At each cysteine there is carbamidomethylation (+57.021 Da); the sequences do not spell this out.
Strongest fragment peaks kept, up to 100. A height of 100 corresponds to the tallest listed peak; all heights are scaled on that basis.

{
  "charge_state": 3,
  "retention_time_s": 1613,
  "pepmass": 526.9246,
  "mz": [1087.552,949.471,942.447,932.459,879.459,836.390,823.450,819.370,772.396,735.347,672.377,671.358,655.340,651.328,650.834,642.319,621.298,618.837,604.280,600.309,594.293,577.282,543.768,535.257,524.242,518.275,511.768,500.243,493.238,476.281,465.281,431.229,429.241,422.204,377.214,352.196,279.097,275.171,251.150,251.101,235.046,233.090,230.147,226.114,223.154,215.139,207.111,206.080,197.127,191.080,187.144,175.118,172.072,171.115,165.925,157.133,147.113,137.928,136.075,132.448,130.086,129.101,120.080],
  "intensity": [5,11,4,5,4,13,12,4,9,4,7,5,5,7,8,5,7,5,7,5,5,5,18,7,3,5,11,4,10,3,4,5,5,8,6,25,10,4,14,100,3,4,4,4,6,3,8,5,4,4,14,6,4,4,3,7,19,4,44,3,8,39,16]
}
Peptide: DYTIHLTNQAM[Oxidation]QK
Estimated probability: 0.99
Other candidates: none
Mods: oxidation on M11
Chemical formula: C67H107N19O23S
Error: +0.7 ppm
Explained intensity: 69%
Bonds covered: 10 of 12
Residues whose order the peaks leave open: D1-Y2, I4-H5
Interpreted peaks: y1 = 147.113 | y2 = 275.171 | y3 = 422.204 | y5 = 621.298 | y6 = 735.347 | y7 = 836.390 | y8 = 949.471 | y10²⁺ = 600.309 | y11²⁺ = 650.834 | b2 = 279.097 | b9²⁺ = 543.768 | y1-H2O = 129.101 | y1-NH3 = 130.086 | y4-CH4SO = 429.241 | y5-NH3 = 604.280 | y7-CH4SO = 772.396 | y7-NH3 = 819.370 | y8-NH3 = 932.459 | y11-CH4SO²⁺ = 618.837 | y11-NH3²⁺ = 642.319 | b9-NH3²⁺ = 535.257 | a2 = 251.101 | int(TI-CO) = 187.144 | int(TI-H2O) = 197.127 | int(TI) = 215.139 | int(IH-CO) = 223.154 | int(IH) = 251.150 | int(TIH) = 352.196 | int(TIHL) = 465.281 | imm(Y) = 136.075

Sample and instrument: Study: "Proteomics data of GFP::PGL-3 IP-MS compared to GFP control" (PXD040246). The sample originates from Caenorhabditis elegans. Experimental condition: material: embryos; treatment: heat stress (26 °C); extract: GFP-Trap immunoprecipitation. Protease for the digest: trypsin. Data were collected with HCD fragmentation on Orbitrap Exploris 480.